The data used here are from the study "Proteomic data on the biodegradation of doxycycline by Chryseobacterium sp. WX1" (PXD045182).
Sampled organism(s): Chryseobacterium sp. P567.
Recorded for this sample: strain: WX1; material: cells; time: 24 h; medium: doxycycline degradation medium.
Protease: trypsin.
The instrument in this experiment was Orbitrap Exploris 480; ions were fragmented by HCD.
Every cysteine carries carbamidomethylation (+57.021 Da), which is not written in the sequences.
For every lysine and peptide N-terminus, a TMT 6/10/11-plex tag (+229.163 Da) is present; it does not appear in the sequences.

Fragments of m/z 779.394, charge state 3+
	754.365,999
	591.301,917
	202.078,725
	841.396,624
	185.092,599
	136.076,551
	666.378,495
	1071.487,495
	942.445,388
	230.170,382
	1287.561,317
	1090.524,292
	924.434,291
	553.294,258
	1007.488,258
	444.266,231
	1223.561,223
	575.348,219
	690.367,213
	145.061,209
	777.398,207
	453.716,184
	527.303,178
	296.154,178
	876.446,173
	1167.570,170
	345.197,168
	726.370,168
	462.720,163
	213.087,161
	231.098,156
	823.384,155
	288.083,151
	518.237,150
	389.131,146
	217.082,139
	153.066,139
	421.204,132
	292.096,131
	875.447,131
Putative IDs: {"N(deam)FEQYCDTEEGKK": "possible, 55%", "something unlisted": "possible, 45%"}
Assigned peaks: imm Y (136.08); whole tag (230.17); b1 (345.20); y6²⁺ (575.35)